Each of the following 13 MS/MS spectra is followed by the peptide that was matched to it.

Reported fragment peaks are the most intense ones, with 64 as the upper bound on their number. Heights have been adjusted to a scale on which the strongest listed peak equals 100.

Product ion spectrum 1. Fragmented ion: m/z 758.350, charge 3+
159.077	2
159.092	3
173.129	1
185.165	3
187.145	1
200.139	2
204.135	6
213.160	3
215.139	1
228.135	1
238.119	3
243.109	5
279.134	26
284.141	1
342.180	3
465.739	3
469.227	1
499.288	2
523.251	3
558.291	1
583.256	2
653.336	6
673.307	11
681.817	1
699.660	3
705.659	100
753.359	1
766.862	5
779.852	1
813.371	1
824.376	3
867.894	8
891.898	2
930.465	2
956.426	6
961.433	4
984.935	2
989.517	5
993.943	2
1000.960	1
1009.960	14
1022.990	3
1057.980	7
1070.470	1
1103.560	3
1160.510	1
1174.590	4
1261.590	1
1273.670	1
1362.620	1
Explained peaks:
b2 159.077
immonium W 159.092
y2 204.135
a3 228.135
b3-H2O 238.119
y8++ 465.739
y9++ 523.251
y5 558.291
internal-PPWSD 583.256
y12-NH3++ 673.307
y12++ 681.817
y19+++ 705.659
y14++ 766.862
y15++ 824.376
y16++ 867.894
y8 930.465
y18-NH3++ 1000.960
y19++ 1057.980
y10 1160.510
y11 1261.590
y12 1362.620
Peptide candidates:
#1 GTPPWSDGLTTDDSERPQEGK 0.99
Bonds covered: 11 of 20
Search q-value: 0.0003
Source protein: Rab-like protein 6 (Rabl6, Q5U3K5)
Residues whose order the peaks leave open: G1-T2, P3-W5, G8-L9, S14-R16, P17-E19, G20-K21

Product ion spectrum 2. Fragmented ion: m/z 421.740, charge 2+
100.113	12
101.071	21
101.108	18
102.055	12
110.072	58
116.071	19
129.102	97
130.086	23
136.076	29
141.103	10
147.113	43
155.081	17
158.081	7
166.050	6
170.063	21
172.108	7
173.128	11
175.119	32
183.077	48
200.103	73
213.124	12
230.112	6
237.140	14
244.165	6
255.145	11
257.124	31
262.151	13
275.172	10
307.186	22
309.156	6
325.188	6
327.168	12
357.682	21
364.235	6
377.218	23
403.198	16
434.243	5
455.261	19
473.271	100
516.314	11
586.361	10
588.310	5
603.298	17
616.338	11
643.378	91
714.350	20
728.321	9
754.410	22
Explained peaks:
immonium Q 101.071
immonium K 101.108
y1-H2O 129.102
y1-NH3 130.086
y1 147.113
a2 172.108
b2-NH3 183.077
b2 200.103
internal-TQ 230.112
y4++ 237.140
b3 257.124
y2 275.172
internal-PTQ-H2O 309.156
internal-PTQ 327.168
y7-H2O++ 377.218
y4-H2O 455.261
y4 473.271
y5 586.361
y6 643.378
y7-NH3 754.410
Peptide candidates:
#1 AQGLPTQK 0.99
Bonds covered: 5 of 7
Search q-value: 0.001
Source protein: Nucleolar and coiled-body phosphoprotein 1 (Nolc1, E9Q5C9)
Residues whose order the peaks leave open: A1-Q2, P5-T6

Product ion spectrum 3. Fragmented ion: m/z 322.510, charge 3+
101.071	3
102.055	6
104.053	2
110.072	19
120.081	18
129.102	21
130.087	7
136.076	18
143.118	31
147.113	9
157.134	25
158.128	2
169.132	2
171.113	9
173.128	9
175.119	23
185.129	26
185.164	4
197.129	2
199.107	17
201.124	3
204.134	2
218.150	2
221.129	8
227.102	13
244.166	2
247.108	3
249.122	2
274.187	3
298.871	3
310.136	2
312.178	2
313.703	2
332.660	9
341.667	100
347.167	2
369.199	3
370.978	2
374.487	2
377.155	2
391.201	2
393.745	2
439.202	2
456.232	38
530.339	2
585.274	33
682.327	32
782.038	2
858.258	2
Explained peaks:
immonium E 102.055
immonium H 110.072
internal-AV-CO 143.118
a2 157.134
internal-VP-CO 169.132
internal-AV 171.113
y1 175.119
b2 185.129
internal-VP 197.129
internal-PE-CO 199.107
internal-PE 227.102
y2 312.178
y6-H2O++ 332.660
y6++ 341.667
y3 369.199
y7++ 391.201
y4-NH3 439.202
y4 456.232
y5 585.274
y6 682.327
Peptide candidates:
#1 LAVPESGHR 0.99
Bonds covered: 7 of 8
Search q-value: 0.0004
Source protein: Adhesion G protein-coupled receptor A1 (Adgra1, Q8C4G9)
Residues whose order the peaks leave open: L1-A2

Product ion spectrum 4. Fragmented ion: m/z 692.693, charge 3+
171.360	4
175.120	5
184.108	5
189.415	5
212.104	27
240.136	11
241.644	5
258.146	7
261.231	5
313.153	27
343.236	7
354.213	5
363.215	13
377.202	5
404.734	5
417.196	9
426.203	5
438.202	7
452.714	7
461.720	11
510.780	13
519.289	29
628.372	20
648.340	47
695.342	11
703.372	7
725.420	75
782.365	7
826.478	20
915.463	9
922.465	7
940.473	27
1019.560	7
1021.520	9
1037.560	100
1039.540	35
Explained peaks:
internal-PN-CO 184.108
internal-PN 212.104
b2-H2O 240.136
b2 258.146
internal-PNT 313.153
y3 343.236
y7-H2O++ 354.213
y7++ 363.215
y8-H2O++ 404.734
b8-H2O++ 426.203
internal-PPDQ 438.202
b9-H2O++ 461.720
y10-NH3++ 510.780
y10++ 519.289
y6 628.372
y14-NH3++ 703.372
y7 725.420
b7 782.365
y8 826.478
y10-H2O 1019.560
y10 1037.560
Peptide candidates:
#1 EKSPPDQSAVPNTPPSTPVK 0.90
Bonds covered: 7 of 19
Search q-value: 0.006
Source protein: Alpha-adducin (Add1, Q9QYC0)
Residues whose order the peaks leave open: E1-K2, S3-Q7, S8-V10, P11-N12, P15-T17, P18-K20

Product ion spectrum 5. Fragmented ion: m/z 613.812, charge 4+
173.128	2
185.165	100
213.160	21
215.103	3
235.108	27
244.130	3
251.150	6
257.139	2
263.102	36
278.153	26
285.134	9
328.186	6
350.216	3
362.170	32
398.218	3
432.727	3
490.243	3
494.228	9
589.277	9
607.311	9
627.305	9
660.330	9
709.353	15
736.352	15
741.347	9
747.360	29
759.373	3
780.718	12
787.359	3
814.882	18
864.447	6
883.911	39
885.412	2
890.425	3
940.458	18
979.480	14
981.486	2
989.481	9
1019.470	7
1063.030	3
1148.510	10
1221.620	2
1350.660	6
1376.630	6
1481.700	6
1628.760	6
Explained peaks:
a2 185.165
b2 213.160
internal-VD 215.103
internal-DF-CO 235.108
internal-DK 244.130
internal-IH 251.150
internal-HF-CO 257.139
internal-DF 263.102
y2 278.153
internal-HF 285.134
b3 328.186
internal-VIH 350.216
internal-VDF 362.170
internal-IHF 398.218
y7++ 432.727
y8++ 490.243
y4 494.228
y14+++ 589.277
y5 607.311
y6 736.352
y12++ 741.347
y18+++ 747.360
y13++ 814.882
y7 864.447
y8 979.480
y16++ 989.481
y17++ 1063.030
y10 1221.620
y11 1350.660
y12 1481.700
y13 1628.760
Peptide candidates:
#1 LVDFVIHFMEEIDKEISEMK 0.99
Bonds covered: 14 of 19
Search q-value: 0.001
Source protein: Actin-related protein 2/3 complex subunit 4 (Arpc4, P59999)
Residues whose order the peaks leave open: L1-V2, V5-I6, E11-I12, S17-E18, M19-K20

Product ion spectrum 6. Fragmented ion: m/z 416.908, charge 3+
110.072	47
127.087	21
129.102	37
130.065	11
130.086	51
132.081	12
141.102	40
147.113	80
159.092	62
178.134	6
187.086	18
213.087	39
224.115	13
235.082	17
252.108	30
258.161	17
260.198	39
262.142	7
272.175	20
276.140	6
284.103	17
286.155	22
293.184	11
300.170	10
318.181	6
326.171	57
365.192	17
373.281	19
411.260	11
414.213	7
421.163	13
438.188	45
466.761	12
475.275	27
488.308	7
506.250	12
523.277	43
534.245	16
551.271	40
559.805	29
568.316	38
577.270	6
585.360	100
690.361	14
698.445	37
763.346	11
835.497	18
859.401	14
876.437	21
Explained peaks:
immonium H 110.072
y1-H2O 129.102
y1-NH3 130.086
y1 147.113
immonium W 159.092
internal-PD 213.087
internal-NH-CO 224.115
internal-NH 252.108
y2 260.198
a2 272.175
b4++ 276.140
y5++ 293.184
b2 300.170
internal-LPD 326.171
internal-NHL 365.192
y3 373.281
b3 414.213
internal-WNH 438.188
y8-NH3++ 466.761
y8++ 475.275
y4 488.308
a4 523.277
b4-NH3 534.245
b4 551.271
y9-NH3++ 559.805
y9++ 568.316
y5 585.360
y6 698.445
y7 835.497
b7 876.437
Peptide candidates:
#1 IWNHLPDIIK 0.99
Bonds covered: 9 of 9
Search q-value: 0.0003
Source protein: Spectrin alpha chain, erythrocytic 1 (Spta1, P08032)
Residues whose order the peaks leave open: none

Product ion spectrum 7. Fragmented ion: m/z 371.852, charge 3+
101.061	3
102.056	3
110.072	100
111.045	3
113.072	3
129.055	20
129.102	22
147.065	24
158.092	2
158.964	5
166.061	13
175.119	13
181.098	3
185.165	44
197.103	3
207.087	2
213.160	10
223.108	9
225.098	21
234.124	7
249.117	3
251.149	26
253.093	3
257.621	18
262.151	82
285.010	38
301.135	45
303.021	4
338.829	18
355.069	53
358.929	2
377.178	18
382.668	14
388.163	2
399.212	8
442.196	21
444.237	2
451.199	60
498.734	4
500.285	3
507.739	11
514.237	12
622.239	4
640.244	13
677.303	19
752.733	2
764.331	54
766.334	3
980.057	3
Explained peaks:
immonium H 110.072
y1-NH3 158.092
y1 175.119
a2 185.165
internal-HS-CO 197.103
internal-HS-H2O 207.087
b2 213.160
internal-HS 225.098
internal-LH 251.149
internal-HD 253.093
y4++ 257.621
y2 262.151
y7+++ 301.135
y8+++ 338.829
y3 377.178
y6++ 382.668
internal-HSY 388.163
y7-H2O++ 442.196
y7++ 451.199
y8-H2O++ 498.734
y8++ 507.739
y4 514.237
y5 677.303
y6 764.331
Peptide candidates:
#1 VLHSYHDSR 0.99
Bonds covered: 8 of 8
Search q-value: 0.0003
Source protein: Septin-6 (Septin6, Q9R1T4)
Residues whose order the peaks leave open: none

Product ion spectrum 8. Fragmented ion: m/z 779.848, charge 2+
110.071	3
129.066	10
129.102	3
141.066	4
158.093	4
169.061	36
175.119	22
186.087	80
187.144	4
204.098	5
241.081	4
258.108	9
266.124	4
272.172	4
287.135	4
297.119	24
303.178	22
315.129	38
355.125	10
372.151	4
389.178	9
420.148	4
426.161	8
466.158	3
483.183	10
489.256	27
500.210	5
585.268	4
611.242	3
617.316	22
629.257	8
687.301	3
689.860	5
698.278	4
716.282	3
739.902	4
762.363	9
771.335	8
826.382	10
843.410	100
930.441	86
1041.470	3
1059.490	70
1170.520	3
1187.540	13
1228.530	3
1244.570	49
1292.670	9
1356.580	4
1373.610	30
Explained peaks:
a2 158.093
b2-NH3 169.061
y1 175.119
b2 186.087
internal-QE 258.108
a3 287.135
b3-H2O 297.119
y2 303.178
b3 315.129
b4-NH3 355.125
b4 372.151
b5-NH3 483.183
y3 489.256
b5 500.210
y9-H2O++ 585.268
b6-H2O 611.242
y4 617.316
b6 629.257
y11++ 687.301
b7-H2O 698.278
b7 716.282
precursor-NH3++ 771.335
y6-NH3 826.382
y6 843.410
y7 930.441
y8-H2O 1041.470
y8 1059.490
y9-NH3 1170.520
y9 1187.540
y10 1244.570
y11-NH3 1356.580
y11 1373.610
Peptide candidates:
#1 GQEGQESPEQWQR 0.99
Bonds covered: 10 of 12
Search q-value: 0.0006
Source protein: Potassium channel subfamily T member 1 (Kcnt1, Q6ZPR4)
Residues whose order the peaks leave open: G1-Q2, P8-E9

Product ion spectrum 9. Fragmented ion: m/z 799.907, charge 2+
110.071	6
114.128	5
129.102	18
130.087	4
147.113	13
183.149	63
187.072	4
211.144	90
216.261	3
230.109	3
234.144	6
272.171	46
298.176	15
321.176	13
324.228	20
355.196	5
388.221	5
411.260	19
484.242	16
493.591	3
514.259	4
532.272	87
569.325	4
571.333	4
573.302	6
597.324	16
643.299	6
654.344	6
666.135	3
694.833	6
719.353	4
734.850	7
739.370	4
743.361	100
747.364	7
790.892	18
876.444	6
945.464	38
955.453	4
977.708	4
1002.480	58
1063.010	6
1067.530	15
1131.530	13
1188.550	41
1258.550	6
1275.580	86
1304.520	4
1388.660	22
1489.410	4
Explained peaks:
y1-H2O 129.102
y1-NH3 130.087
y1 147.113
a2 183.149
internal-GE 187.072
b2 211.144
y2 234.144
internal-PIS 298.176
y3 321.176
b3 324.228
internal-PISG 355.196
b4 411.260
internal-PISGE 484.242
y5-H2O 514.259
y5 532.272
a6 569.325
b6 597.324
y6-NH3 643.299
b7 654.344
y14++ 694.833
y15-NH3++ 734.850
y15++ 743.361
y7 747.364
precursor-H2O++ 790.892
y9 945.464
y10 1002.480
b11 1067.530
y11 1131.530
y12 1188.550
y13-NH3 1258.550
y13 1275.580
y14 1388.660
Peptide candidates:
#1 LPISGEGPTSQPNSSK 0.99
Bonds covered: 12 of 15
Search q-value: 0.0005
Source protein: Voltage-dependent L-type calcium channel subunit alpha-1D (Cacna1d, Q99246)
Residues whose order the peaks leave open: P8-T9, S10-Q11, P12-N13

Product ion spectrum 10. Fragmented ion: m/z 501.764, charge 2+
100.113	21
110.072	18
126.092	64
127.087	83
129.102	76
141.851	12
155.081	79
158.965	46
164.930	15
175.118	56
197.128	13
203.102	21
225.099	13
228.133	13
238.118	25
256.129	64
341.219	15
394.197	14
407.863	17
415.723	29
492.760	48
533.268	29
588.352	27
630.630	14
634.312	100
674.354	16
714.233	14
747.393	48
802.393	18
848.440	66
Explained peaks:
a2 127.087
b2 155.081
y1 175.118
a3 228.133
b3-H2O 238.118
b3 256.129
y7-H2O++ 415.723
precursor-H2O++ 492.760
y4 533.268
y5 634.312
y6 747.393
y7 848.440
Peptide candidates:
#1 GPTITDKDR 0.99
Bonds covered: 5 of 8
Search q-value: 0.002
Source protein: Potassium voltage-gated channel subfamily KQT member 2 (Kcnq2, Q9Z351)
Residues whose order the peaks leave open: G1-P2, D6-D8

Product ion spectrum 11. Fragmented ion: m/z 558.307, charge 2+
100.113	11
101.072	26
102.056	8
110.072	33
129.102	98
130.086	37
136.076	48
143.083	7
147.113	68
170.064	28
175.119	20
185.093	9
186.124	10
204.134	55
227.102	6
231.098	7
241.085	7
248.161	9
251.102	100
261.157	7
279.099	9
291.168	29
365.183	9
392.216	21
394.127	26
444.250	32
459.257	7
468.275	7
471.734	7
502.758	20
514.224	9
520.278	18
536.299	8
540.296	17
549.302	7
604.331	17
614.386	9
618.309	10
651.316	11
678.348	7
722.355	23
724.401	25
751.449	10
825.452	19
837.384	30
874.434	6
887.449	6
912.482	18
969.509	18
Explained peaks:
immonium E 102.056
y1-H2O 129.102
y1-NH3 130.086
y1 147.113
y2-H2O 186.124
y2 204.134
y3 291.168
y4 392.216
y8++ 444.250
precursor-H2O++ 549.302
y6 618.309
b6 724.401
b7 825.452
b8 912.482
b9 969.509
Peptide candidates:
#1 IDRLPETSGK 0.99
Bonds covered: 6 of 9
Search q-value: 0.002
Source protein: Spectrin beta chain (Sptbn4, Q8VIE5)
Residues whose order the peaks leave open: I1-D2, R3-L4, P5-E6

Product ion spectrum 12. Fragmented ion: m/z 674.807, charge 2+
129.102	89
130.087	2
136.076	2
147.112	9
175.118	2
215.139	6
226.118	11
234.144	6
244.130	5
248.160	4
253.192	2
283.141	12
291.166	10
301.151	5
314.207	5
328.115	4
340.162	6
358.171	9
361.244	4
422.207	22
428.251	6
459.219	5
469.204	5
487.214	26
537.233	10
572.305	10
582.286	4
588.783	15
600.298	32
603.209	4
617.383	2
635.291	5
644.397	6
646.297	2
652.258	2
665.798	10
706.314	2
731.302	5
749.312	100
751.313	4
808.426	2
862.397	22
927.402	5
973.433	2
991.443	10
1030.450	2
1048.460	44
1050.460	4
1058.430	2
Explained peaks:
y1-H2O 129.102
y1-NH3 130.087
y1 147.112
y2 234.144
internal-DK 244.130
b3-H2O 283.141
y3 291.166
b3 301.151
internal-PDD 328.115
b4-H2O 340.162
b4 358.171
y4 422.207
internal-KGEI 428.251
a5 459.219
b5-H2O 469.204
b5 487.214
y5 537.233
a6 572.305
b6-H2O 582.286
y11++ 588.783
b6 600.298
internal-PDDMGS 603.209
y12++ 646.297
y6 652.258
precursor-H2O++ 665.798
y7-H2O 731.302
y7 749.312
y8 862.397
b9 927.402
y9-H2O 973.433
y9 991.443
y10-H2O 1030.450
y10 1048.460
b10 1058.430
Peptide candidates:
#1 GDKGEIPDDMGSK 0.99
Bonds covered: 12 of 12
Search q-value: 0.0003
Source protein: Disks large homolog 1 (Dlg1, Q811D0)
Residues whose order the peaks leave open: none

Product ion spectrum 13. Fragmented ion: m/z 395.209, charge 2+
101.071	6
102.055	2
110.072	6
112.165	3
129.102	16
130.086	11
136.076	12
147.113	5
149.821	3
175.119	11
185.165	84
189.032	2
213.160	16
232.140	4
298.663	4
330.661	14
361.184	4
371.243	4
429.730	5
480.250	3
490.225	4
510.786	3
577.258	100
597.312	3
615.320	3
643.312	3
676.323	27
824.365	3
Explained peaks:
immonium E 102.055
y1 175.119
a2 185.165
b2 213.160
y2 232.140
y3 361.184
y4 490.225
y5 577.258
y6 676.323
Peptide candidates:
#1 IVSEEGR 0.99
Bonds covered: 6 of 6
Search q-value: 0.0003
Residues whose order the peaks leave open: none

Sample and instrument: This sample is of Mus musculus origin. The proteins underwent trypsin digestion. Mass spectrometer used: Q Exactive.